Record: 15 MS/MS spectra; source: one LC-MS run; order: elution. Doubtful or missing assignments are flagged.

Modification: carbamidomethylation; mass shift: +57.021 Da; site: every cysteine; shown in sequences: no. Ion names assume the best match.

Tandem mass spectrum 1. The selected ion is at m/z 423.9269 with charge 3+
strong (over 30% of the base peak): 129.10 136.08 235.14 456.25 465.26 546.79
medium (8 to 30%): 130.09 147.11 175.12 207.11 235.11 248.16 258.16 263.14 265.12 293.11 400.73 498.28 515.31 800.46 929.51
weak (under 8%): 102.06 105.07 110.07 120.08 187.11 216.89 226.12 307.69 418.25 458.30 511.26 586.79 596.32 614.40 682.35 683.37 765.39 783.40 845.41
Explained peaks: y1 (147.11), b4 (456.25), b6 (683.37), y1-H2O (129.10), y1-NH3 (130.09), prec-NH3(3+) (418.25), E immonium (102.06)
Top hit: LRGEINKVVNK
Probability: 90%
Other contenders: none close
PTMs: none
Formula: C55H100N18O16
Calculated monoisotopic mass: 1268.7565 Da
Precursor mass error: +1.9 ppm
Bonds covered: 3 of 10
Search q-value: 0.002
Stretches of unproven order: L1-E4, I5-N6, K7-N10

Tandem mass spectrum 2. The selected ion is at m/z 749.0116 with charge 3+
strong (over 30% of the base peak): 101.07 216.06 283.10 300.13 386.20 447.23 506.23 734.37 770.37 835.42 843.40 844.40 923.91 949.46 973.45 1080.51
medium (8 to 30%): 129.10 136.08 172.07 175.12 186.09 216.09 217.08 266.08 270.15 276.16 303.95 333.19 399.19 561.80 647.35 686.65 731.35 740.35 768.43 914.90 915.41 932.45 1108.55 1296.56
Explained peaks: y2 (276.16), y7 (843.40), y9 (1108.55), y13(2+) (770.37), y15(2+) (923.91), y16(2+) (973.45), b2 (172.07), b3 (300.13), y1-H2O (129.10), y15-H2O(2+) (914.90), y15-NH3(2+) (915.41), b3-NH3 (283.10), internal-GQ (186.09), Q immonium (101.07)
Top hit: NGQVCFSTQDHKPCNPVEK
Probability: 90%
Other contenders: none close
PTMs: only the fixed ones
Formula: C93H145N29O32S2
Calculated monoisotopic mass: 2244.0052 Da
Precursor mass error: +3.5 ppm
Bonds covered: 7 of 18
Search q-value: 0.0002
Stretches of unproven order: N1-G2, C5-F6, S7-D10, H11-K12, P13-V17, E18-K19
Looks chimeric with: LSSEMNTSTVNSAR, 2+, precursor 748.85. Ions: y1 (175.12), y3 (333.19), y4 (447.23), y6 (647.35), y7 (734.37), y8 (835.42), y9 (949.46), y10 (1080.51)

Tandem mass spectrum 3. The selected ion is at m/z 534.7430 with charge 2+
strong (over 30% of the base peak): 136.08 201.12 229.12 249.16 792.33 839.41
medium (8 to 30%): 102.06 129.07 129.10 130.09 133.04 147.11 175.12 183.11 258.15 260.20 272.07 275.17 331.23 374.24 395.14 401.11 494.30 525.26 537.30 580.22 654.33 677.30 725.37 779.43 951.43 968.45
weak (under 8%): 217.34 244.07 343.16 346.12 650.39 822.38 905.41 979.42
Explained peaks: y1 (175.12), y5 (677.30), y6 (792.33), y7 (905.41), a2 (249.16), C(cam) immonium (133.04), Y immonium (136.08)
Top hit: YIDCDLNR
Probability: 99%
Other contenders: none close
PTMs: only the fixed ones
Formula: C44H69N13O16S
Calculated monoisotopic mass: 1067.4706 Da
Precursor mass error: +0.8 ppm
Bonds covered: 4 of 7
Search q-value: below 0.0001
Stretches of unproven order: C4-N7
Looks chimeric with: VENACYALK, 2+, precursor 534.26. Ions: y1 (147.11), b2 (229.12), y2 (260.20), y3 (331.23), b3 (343.16), y4 (494.30), y5 (654.33), y6 (725.37), y7 (839.41), y8 (968.45)

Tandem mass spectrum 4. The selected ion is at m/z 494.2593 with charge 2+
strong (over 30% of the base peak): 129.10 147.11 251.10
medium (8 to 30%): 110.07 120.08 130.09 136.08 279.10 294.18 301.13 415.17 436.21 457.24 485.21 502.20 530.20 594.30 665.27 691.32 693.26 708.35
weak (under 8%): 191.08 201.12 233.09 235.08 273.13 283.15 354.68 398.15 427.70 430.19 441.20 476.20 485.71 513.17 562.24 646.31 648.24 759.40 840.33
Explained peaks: y5 (646.31), y6 (759.40), a2 (201.12)
Top hit: EVLDQVER
Probability: 90%
Other contenders: none close
PTMs: none
Formula: C41H70N12O16
Calculated monoisotopic mass: 986.5033 Da
Precursor mass error: +0.8 ppm
Bonds covered: 2 of 7
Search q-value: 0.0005
Stretches of unproven order: E1-V2, D4-R8
Looks chimeric with: DYNHYFK, 2+, precursor 493.72. Ions: y1 (147.11), b2 (279.10), y2 (294.18), y3 (457.24), b4 (530.20), y4 (594.30), b5 (693.26), y5 (708.35), b6 (840.33)

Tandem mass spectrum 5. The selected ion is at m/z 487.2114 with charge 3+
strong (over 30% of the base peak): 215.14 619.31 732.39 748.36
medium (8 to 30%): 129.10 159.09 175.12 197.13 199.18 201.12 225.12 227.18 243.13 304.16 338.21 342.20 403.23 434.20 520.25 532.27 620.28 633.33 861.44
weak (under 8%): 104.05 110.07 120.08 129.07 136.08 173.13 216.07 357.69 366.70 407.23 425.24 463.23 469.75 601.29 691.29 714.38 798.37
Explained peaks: y1 (175.12), y4 (434.20), y5 (620.28), b6-H2O (691.29), M immonium (104.05), H immonium (110.07), F immonium (120.08), W immonium (159.09)
Top hit: HHEGFTMWGSDR
Probability: 90%
Other contenders: none close
PTMs: none
Formula: C63H86N20O19S
Calculated monoisotopic mass: 1458.6099 Da
Precursor mass error: +1.7 ppm
Bonds covered: 3 of 11
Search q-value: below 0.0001
Stretches of unproven order: H1-M7, G9-D11

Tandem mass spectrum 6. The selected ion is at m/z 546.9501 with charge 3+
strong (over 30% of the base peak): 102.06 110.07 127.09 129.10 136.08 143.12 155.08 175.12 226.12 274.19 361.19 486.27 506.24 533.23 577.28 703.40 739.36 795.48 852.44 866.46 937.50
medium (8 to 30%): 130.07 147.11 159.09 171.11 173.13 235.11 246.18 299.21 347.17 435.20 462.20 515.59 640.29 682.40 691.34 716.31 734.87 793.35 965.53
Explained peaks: y1 (175.12), y13(2+) (734.87), b2 (171.11), y8-NH3(2+) (506.24), a2 (143.12), H immonium (110.07)
Top hit: VAAGAQIHQSLLCDR
Probability: 60%
Other contenders: none close
Looks chimeric with: GPAYGLSAEVK, 2+, precursor 546.29. Ions: y1 (147.11), b2 (155.08), b3 (226.12), y2 (246.18), y7 (703.40), y8 (866.46), y9 (937.50)

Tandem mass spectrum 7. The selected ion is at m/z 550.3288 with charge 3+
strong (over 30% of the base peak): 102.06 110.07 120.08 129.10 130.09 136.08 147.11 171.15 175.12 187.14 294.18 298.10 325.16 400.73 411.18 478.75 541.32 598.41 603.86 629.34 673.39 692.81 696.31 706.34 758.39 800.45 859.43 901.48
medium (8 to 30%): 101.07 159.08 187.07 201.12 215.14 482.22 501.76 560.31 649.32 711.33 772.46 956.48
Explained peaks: y1 (147.11), y11(2+) (603.86), b2 (215.14), y1-H2O (129.10), y1-NH3 (130.09), a2 (187.14), E immonium (102.06), H immonium (110.07)
Top hit: LTEVPALVHKDTVVK
Probability: 60%
Other contenders: none close
Looks chimeric with: CHLAVDPTEYYKR, 3+, precursor 551.27. Ions: y1 (175.12), b2 (298.10), b3 (411.18), b4 (482.22), y4 (629.34), b6 (696.31), y5 (758.39), y6 (859.43), y7 (956.48)

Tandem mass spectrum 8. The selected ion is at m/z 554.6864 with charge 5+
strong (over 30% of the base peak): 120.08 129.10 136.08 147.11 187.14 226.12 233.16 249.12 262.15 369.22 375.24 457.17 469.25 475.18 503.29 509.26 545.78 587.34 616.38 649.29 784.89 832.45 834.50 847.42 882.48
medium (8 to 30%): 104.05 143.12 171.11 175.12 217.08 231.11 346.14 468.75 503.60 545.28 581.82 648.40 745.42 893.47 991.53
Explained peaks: y1 (175.12), y3 (369.22), y9(2+) (509.26), b10(2+) (581.82), b14(2+) (784.89), Y immonium (136.08)
Top hit: THQKPIIQSEYGADAIPGIHEDPPR
Probability: 60%
Other contenders: none close
Looks chimeric with: EFSEIQLSR, 2+, precursor 554.78. Ions: y2 (262.15), y3 (375.24), y4 (503.29), y5 (616.38), y6 (745.42), y7 (832.45), b7 (847.42)

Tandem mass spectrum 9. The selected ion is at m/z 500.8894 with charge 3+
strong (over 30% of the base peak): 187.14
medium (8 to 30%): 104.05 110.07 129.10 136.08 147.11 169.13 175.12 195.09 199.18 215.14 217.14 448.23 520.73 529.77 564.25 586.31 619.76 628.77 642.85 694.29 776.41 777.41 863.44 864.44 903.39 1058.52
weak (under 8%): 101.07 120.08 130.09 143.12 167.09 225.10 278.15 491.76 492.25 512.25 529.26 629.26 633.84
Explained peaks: y1 (147.11), y2 (278.15), y7 (903.39), y8(2+) (520.73), y9(2+) (564.25), y10(2+) (628.77), y11(2+) (694.29), y1-H2O (129.10), y1-NH3 (130.09), y10-H2O(2+) (619.76), a2 (217.14), M immonium (104.05), H immonium (110.07), F immonium (120.08), Y immonium (136.08)
Top hit: LMESHGFEEYMK
Probability: 99%
Other contenders: none close
PTMs: none
Formula: C66H97N15O21S2
Calculated monoisotopic mass: 1499.6425 Da
Precursor mass error: +2.6 ppm
Bonds covered: 7 of 11
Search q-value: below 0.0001
Stretches of unproven order: G6-Y10

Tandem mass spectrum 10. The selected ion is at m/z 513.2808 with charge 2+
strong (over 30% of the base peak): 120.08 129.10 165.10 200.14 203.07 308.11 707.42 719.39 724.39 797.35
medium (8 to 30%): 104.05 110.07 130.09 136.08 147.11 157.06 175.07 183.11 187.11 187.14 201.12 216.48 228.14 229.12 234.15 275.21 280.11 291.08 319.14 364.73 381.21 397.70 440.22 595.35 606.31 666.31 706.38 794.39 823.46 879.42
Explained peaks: y6 (707.42), b3 (319.14), F immonium (120.08)
Top hit: NGFPLPQPR
Probability: 40%
Other contenders: none close

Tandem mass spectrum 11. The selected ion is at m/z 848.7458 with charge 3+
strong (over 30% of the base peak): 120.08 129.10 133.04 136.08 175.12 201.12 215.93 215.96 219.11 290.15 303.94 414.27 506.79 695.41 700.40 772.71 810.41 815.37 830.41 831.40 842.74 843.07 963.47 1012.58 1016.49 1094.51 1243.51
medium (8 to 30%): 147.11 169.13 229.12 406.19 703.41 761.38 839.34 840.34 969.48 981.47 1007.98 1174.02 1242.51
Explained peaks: y1 (175.12), y18(2+) (1016.49), y21(3+) (772.71), y22(3+) (810.41), b2 (229.12), y18-NH3(2+) (1007.98), b11-H2O (1094.51), a2 (201.12), prec-H2O(3+) (842.74), prec-NH3(3+) (843.07)
Top hit: DLGQVAAQEAEREGATEETVRER
Probability: 60%
Other contenders: none close

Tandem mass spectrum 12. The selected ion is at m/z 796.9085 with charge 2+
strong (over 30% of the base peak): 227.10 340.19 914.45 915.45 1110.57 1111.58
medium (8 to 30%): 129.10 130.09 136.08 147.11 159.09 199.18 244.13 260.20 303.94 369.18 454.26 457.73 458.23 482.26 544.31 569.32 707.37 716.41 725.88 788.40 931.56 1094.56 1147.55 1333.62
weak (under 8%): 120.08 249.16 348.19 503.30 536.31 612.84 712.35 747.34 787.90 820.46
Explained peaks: y1 (147.11), y2 (260.20), y4 (503.30), b6 (747.34), b10 (1147.55), b11 (1333.62), y1-H2O (129.10), y1-NH3 (130.09), prec-H2O(2+) (787.90), prec-NH3(2+) (788.40), F immonium (120.08), W immonium (159.09)
Top hit: FNRDVDETIGWIK
Probability: 90%
Other contenders: none close
PTMs: none
Formula: C72H109N19O22
Calculated monoisotopic mass: 1591.7995 Da
Precursor mass error: +1.9 ppm
Bonds covered: 5 of 12
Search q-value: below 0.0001
Stretches of unproven order: F1-D6, E7-I9

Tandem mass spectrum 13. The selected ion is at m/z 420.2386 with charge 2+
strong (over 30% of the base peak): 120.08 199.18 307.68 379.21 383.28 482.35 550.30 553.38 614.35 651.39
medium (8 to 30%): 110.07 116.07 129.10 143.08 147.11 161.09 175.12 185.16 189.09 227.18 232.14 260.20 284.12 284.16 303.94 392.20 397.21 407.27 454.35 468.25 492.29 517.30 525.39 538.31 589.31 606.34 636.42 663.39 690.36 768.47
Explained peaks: y1 (147.11), y2 (260.20), y3 (407.27), y4 (538.31), y5 (651.39), b2 (189.09), y1-H2O (129.10), b3-H2O (284.16), a2 (161.09), internal-LMF (392.20), F immonium (120.08)
Top hit: STLMFLK
Probability: 99%
Other contenders: none close
PTMs: none
Formula: C39H66N8O10S
Calculated monoisotopic mass: 838.4623 Da
Precursor mass error: +0.5 ppm
Bonds covered: 5 of 6
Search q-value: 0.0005
Stretches of unproven order: S1-T2
Looks chimeric with: RILVATNLFGR, 3+, precursor 420.59. Ions: y1 (175.12), y2 (232.14), y3 (379.21), b3 (383.28), b4 (482.35), y4 (492.29), b5 (553.38), y5 (606.34), b7 (768.47)

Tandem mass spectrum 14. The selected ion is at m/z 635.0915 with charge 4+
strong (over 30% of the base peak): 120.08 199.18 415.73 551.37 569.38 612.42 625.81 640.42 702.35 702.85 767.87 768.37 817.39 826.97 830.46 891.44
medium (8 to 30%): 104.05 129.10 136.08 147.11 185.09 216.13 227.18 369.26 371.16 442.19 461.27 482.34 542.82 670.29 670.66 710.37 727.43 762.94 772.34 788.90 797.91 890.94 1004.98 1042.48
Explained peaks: y1 (147.11), y8 (830.46), y8(2+) (415.73), y14(2+) (727.43), y15(2+) (762.94), y16(2+) (826.97), b8 (772.34), b16(2+) (797.91), y1-H2O (129.10), b16-H2O(2+) (788.90), F immonium (120.08)
Top hit: GAHSFNSALQAGRPVTLPDITSVAK
Probability: 90%
Other contenders: none close
PTMs: none
Formula: C111H181N33O35
Calculated monoisotopic mass: 2536.3398 Da
Precursor mass error: -1.1 ppm
Bonds covered: 7 of 24
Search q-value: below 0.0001
Stretches of unproven order: G1-A8, G12-T16, P18-A24

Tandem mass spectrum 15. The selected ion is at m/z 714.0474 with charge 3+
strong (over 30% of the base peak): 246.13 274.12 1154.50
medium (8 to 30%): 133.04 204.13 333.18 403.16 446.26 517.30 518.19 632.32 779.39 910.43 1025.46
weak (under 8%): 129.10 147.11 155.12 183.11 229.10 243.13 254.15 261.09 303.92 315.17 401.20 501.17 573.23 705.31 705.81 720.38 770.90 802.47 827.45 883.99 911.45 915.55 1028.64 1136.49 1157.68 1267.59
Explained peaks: y12(2+) (720.38), y13(2+) (770.90), y14(2+) (827.45), y15(2+) (883.99), b2 (261.09)
Top hit: EMLLLTGLDHITEEELKR
Probability: 90%
Other contenders: none close
PTMs: none
Formula: C93H158N24O31S
Calculated monoisotopic mass: 2139.1246 Da
Precursor mass error: -2.0 ppm
Bonds covered: 5 of 17
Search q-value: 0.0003
Stretches of unproven order: E1-M2, G7-R18
Looks chimeric with: CLEDMFDALEGK, 2+, precursor 714.31. Ions: y1 (147.11), y2 (204.13), b2 (274.12), y3 (333.18), b3 (403.16), y4 (446.26), y5 (517.30), b4 (518.19), y6 (632.32), y7 (779.39), y8 (910.43), y9 (1025.46), y10 (1154.50), y11 (1267.59)

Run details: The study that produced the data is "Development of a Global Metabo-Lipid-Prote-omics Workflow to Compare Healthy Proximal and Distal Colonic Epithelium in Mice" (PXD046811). The biological source of the sample is Mus musculus. Experimental condition: genotype: wild type; health: healthy. Proteolysis was carried out with trypsin. Tandem mass spectra were obtained on Q Exactive HF-X by means of HCD fragmentation.